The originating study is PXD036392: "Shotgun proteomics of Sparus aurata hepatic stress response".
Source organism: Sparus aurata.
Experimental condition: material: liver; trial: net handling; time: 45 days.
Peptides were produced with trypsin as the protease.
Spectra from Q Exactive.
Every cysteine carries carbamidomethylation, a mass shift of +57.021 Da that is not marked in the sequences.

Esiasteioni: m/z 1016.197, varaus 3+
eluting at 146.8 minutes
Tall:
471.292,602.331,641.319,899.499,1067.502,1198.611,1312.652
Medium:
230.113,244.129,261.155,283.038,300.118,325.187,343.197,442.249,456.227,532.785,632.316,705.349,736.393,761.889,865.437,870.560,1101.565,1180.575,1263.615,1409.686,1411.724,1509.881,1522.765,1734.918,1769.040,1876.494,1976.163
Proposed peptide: DGIHSLLESDLTQLLVNPSDPTVMPLNK, almost certain
Chemical formula: C133H220N34O45S; Calculated mass: 3045.5693 Da; Bond coverage: 15 of 27; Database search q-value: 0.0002; Source protein: Fatty acid synthase (FASN, A0A671VFH0); Organism: Sparus aurata; Measured neutral mass: 3045.569 Da
Peak annotations: 261.155 = y2 | 471.292 = y4 | 602.331 = y5 | 899.499 = y8 | 1101.565 = y10 | 1198.611 = y11 | 1312.652 = y12 | 1411.724 = y13 | 736.393 = b7 | 865.437 = b8 | 1067.502 = b10 | 1180.575 = b11 | 641.319 = b12 2+ | 1409.686 = b13 | 705.349 = b13 2+ | 1522.765 = b14 | 761.889 = b14 2+ | 1734.918 = b16 | 244.129 = y2-NH3 | 1263.615 = b12-H2O | 632.316 = b12-H2O 2+ | 230.113 = internal TQ | 300.118 = internal PSD | 325.187 = internal PLN | 343.197 = internal LTQ | 456.227 = internal MPLN